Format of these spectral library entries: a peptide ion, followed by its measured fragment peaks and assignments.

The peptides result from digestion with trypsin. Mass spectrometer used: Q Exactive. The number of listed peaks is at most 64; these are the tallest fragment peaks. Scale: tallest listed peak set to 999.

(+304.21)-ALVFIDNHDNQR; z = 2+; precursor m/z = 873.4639
```
MZ 110.072 i 96 ion immonium H
MZ 139.086 i 61
MZ 143.100 i 72
MZ 145.099 i 69
MZ 145.110 i 70
MZ 147.108 i 62
MZ 149.115 i 61
MZ 175.119 i 132 ion y1
MZ 201.181 i 113
MZ 219.192 i 76
MZ 304.222 i 73
MZ 305.208 i 119 ion whole tag
MZ 327.990 i 90
MZ 376.246 i 999 ion b1
MZ 417.219 i 721 ion y3
MZ 461.333 i 115 ion a2
MZ 489.329 i 641 ion b2
MZ 563.276 i 72
MZ 588.397 i 338 ion b3
MZ 735.463 i 78 ion b4
MZ 783.347 i 660 ion y6
MZ 898.370 i 84 ion y7
MZ 963.570 i 78 ion b6
MZ 1011.455 i 119 ion y8
MZ 1012.436 i 74
MZ 1158.522 i 312 ion y9
MZ 1257.587 i 268 ion y10
MZ 1370.664 i 357 ion y11
MZ 1441.724 i 570
MZ 1442.701 i 349
```
How sure: 0.99

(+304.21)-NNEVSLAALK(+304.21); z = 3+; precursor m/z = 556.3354
```
MZ 101.071 i 177
MZ 102.055 i 163 ion immonium E
MZ 104.053 i 123
MZ 110.071 i 365
MZ 129.102 i 122
MZ 136.076 i 782
MZ 139.086 i 61
MZ 141.093 i 115
MZ 141.102 i 110
MZ 143.100 i 249
MZ 145.099 i 58
MZ 145.109 i 201
MZ 147.108 i 182
MZ 149.116 i 56
MZ 153.109 i 60
MZ 157.096 i 52
MZ 161.110 i 63
MZ 162.094 i 70
MZ 163.111 i 69
MZ 165.117 i 129
MZ 166.101 i 255
MZ 173.128 i 349
MZ 174.131 i 427
MZ 175.119 i 276
MZ 188.146 i 117
MZ 201.123 i 48
MZ 201.183 i 565
MZ 203.183 i 165
MZ 205.190 i 175
MZ 207.128 i 172
MZ 215.121 i 61
MZ 219.192 i 410
MZ 221.194 i 171
MZ 223.200 i 106
MZ 233.131 i 50
MZ 235.195 i 61
MZ 257.092 i 64
MZ 259.093 i 224
MZ 261.099 i 70
MZ 274.686 i 219
MZ 305.207 i 190
MZ 323.218 i 116
MZ 331.671 i 142
MZ 415.716 i 131
MZ 419.255 i 68 ion b1
MZ 424.722 i 57
MZ 451.315 i 999 ion y1
MZ 477.289 i 71
MZ 522.355 i 50
MZ 533.290 i 185 ion b2
MZ 548.366 i 469
MZ 564.398 i 222 ion y2
MZ 608.312 i 61
MZ 634.341 i 49 ion a3
MZ 635.431 i 164 ion y3
MZ 662.338 i 310 ion b3
MZ 677.328 i 115
MZ 695.348 i 141
MZ 706.466 i 53 ion y4
MZ 761.400 i 63 ion b4
MZ 814.421 i 132
MZ 830.423 i 246 ion b5-H2O
MZ 842.415 i 255
MZ 848.434 i 188 ion b5
```
How sure: 0.99

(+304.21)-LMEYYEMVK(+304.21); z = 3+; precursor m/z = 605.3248
```
MZ 101.071 i 18
MZ 102.055 i 105 ion immonium E
MZ 104.053 i 203 ion immonium M
MZ 110.071 i 52
MZ 136.076 i 999 ion immonium Y
MZ 139.086 i 36
MZ 141.093 i 15
MZ 143.101 i 51
MZ 145.110 i 30
MZ 147.109 i 33
MZ 149.116 i 40
MZ 159.092 i 19
MZ 165.118 i 15
MZ 170.117 i 16
MZ 175.119 i 67
MZ 183.149 i 32
MZ 201.183 i 62
MZ 203.121 i 49
MZ 203.183 i 33
MZ 205.190 i 65
MZ 211.144 i 34
MZ 219.192 i 52
MZ 221.194 i 16
MZ 223.201 i 39
MZ 233.094 i 18
MZ 261.092 i 39
MZ 266.150 i 36
MZ 293.114 i 84 ion internal EY
MZ 299.138 i 37
MZ 305.208 i 149 ion whole tag
MZ 309.123 i 18
MZ 338.182 i 20
MZ 385.168 i 93
MZ 388.281 i 16
MZ 390.296 i 37 ion a1
MZ 418.292 i 362 ion b1
MZ 425.793 i 56
MZ 450.311 i 34
MZ 451.313 i 603 ion y1
MZ 474.825 i 17
MZ 475.329 i 118
MZ 500.243 i 37
MZ 502.252 i 57
MZ 521.333 i 16 ion a2
MZ 531.378 i 32
MZ 549.329 i 112 ion b2
MZ 550.384 i 317 ion y2
MZ 607.899 i 18
MZ 650.380 i 50 ion a3
MZ 677.371 i 19
MZ 678.374 i 415 ion b3
MZ 681.423 i 158 ion y3
MZ 682.414 i 15
MZ 703.369 i 43
MZ 792.458 i 16 ion y4-H2O
MZ 810.469 i 68 ion y4
MZ 813.441 i 52 ion a4
MZ 840.434 i 16
MZ 841.436 i 284 ion b4
MZ 850.449 i 16
MZ 976.494 i 15
MZ 1004.506 i 67 ion b5
MZ 1005.494 i 34
MZ 1133.539 i 118 ion b6
```
How sure: 0.99

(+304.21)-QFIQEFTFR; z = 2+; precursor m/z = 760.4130
```
MZ 101.071 i 77 ion immonium Q
MZ 104.053 i 54
MZ 110.071 i 277
MZ 122.063 i 61
MZ 136.075 i 51
MZ 139.086 i 59
MZ 141.092 i 64
MZ 141.102 i 111
MZ 143.101 i 192
MZ 145.099 i 53
MZ 145.109 i 73
MZ 147.108 i 145
MZ 149.116 i 69
MZ 158.092 i 156 ion y1-NH3
MZ 161.110 i 61
MZ 163.097 i 136
MZ 166.101 i 150
MZ 175.118 i 558 ion y1
MZ 183.149 i 68
MZ 201.183 i 433
MZ 203.183 i 148
MZ 205.190 i 146
MZ 219.192 i 164
MZ 221.127 i 56
MZ 221.193 i 51
MZ 231.111 i 48
MZ 258.108 i 66
MZ 259.092 i 655
MZ 261.099 i 999
MZ 305.160 i 137 ion y2-NH3
MZ 305.208 i 152 ion whole tag
MZ 322.186 i 63 ion y2
MZ 323.220 i 155
MZ 325.186 i 207
MZ 376.243 i 145
MZ 405.271 i 69 ion a1
MZ 433.264 i 537 ion b1
MZ 493.206 i 53
MZ 552.338 i 64 ion a2
MZ 570.302 i 235 ion y4
MZ 580.333 i 229 ion b2
MZ 693.415 i 74 ion b3
MZ 699.343 i 81 ion y5
MZ 751.902 i 49 ion precursor-NH3 2+
MZ 810.370 i 50 ion y6-NH3
MZ 827.397 i 144 ion y6
MZ 837.366 i 50
MZ 940.480 i 145 ion y7
MZ 950.497 i 51
MZ 951.499 i 52
MZ 1087.564 i 449 ion y8
MZ 1088.552 i 185
MZ 1097.544 i 146
MZ 1120.651 i 62
MZ 1197.601 i 72
MZ 1198.589 i 186
MZ 1213.608 i 54
MZ 1215.611 i 596
MZ 1302.611 i 60
MZ 1362.708 i 56
MZ 1372.706 i 75
MZ 1375.703 i 171
MZ 1377.695 i 75
MZ 1379.723 i 83
```
How sure: 0.99